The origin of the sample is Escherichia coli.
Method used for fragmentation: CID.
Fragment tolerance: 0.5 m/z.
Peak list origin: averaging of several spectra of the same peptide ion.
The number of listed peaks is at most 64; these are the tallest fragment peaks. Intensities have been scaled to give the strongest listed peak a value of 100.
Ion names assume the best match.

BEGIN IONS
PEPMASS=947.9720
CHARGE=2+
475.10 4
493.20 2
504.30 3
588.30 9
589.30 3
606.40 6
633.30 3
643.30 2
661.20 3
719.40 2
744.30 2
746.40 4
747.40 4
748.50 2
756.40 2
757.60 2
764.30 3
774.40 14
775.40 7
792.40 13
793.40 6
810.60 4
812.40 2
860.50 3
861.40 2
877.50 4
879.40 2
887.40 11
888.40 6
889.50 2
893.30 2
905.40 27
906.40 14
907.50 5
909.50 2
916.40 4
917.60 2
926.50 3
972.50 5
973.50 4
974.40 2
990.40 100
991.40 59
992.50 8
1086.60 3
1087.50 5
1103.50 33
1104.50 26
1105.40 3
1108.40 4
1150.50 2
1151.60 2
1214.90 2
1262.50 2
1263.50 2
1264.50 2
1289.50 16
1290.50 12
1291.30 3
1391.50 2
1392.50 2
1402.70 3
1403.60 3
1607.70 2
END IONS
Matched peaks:
m/z 504.30: y4
m/z 633.30: y5 +E
m/z 746.40: y6 +L
m/z 990.40: y8 +PM(ox)
m/z 1103.50: y9 +L
m/z 1289.50: y10 +W
m/z 1402.70: y11 +L
m/z 493.20: b4
m/z 606.40: b5 +L
m/z 792.40: b6 +W
m/z 905.40: b7 +L
m/z 1391.50: b11
m/z 972.50: y8-H2O
m/z 1086.60: y9-NH3
m/z 475.10: b4-H2O
m/z 588.30: b5-H2O
m/z 774.40: b6-H2O
m/z 887.40: b7-H2O
m/z 764.30: a6
m/z 877.50: a7
m/z 589.30: b5-H2O 13C
m/z 775.40: b6-H2O 13C
m/z 793.40: b6 13C
m/z 888.40: b7-H2O 13C
m/z 906.40: b7 13C
m/z 991.40: y8 13C
m/z 1104.50: y9 13C
m/z 1290.50: y10 13C
m/z 1392.50: b11 13C
m/z 1403.60: y11 13C
Rank 1: SYLELWLPM(ox)LETNNR
Match probability: 99%
Modifications: oxidation on M9
Formula: C85H131N21O26S
Protein: RNase adapter protein RapZ (rapZ, P0A894)
Protein positions: 224-238
Organism: Escherichia coli
Residues the ladder does not order: S1-E4, P8-M9, T12-R15